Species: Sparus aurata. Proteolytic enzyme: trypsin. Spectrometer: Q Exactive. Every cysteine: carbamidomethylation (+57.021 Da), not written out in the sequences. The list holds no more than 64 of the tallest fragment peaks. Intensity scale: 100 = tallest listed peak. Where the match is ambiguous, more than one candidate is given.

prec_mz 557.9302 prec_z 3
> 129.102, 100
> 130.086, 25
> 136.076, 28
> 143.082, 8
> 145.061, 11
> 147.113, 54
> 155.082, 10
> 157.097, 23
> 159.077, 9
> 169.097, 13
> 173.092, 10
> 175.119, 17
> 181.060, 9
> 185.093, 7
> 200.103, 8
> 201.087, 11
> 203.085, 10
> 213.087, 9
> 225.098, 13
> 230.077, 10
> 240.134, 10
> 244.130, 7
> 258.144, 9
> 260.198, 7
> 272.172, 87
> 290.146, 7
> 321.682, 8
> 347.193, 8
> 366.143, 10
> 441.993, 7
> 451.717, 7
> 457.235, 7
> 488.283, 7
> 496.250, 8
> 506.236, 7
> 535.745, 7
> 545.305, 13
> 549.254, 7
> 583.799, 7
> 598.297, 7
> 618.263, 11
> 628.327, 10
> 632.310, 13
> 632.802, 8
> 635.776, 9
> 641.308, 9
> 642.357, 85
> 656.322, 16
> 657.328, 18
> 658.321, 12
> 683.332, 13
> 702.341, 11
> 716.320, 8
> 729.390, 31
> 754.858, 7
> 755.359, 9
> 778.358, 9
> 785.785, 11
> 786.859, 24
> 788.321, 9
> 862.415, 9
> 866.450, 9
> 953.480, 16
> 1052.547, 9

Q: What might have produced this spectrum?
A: VGSM(+15.99)DNVSHSPGGGNIK (very strong, 99%)

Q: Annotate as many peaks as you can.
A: 147.113 is y1, 260.198 is y2, 488.283 is y5, 545.305 is y6, 642.357 is y7, 321.682 is y7²⁺, 729.390 is y8, 866.450 is y9, 953.480 is y10, 1052.547 is y11, 583.799 is y12²⁺, 641.308 is y13²⁺, 786.859 is y16²⁺, 157.097 is b2, 244.130 is b3, 130.086 is y1-NH3, 632.310 is y13-H2O²⁺, 632.802 is y13-NH3²⁺, 754.858 is y16-CH4SO²⁺, 788.321 is b8-H2O, 129.102 is a2, 145.061 is int(GS), 155.082 is int(PG), 185.093 is int(SP), 225.098 is int(SH), 230.077 is int(DN), 496.250 is int(PGGGNI), 755.359 is y16-CH4SO²⁺ M+1

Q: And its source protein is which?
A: Microtubule-associated protein (A0A671YIS6), residues 112 to 128.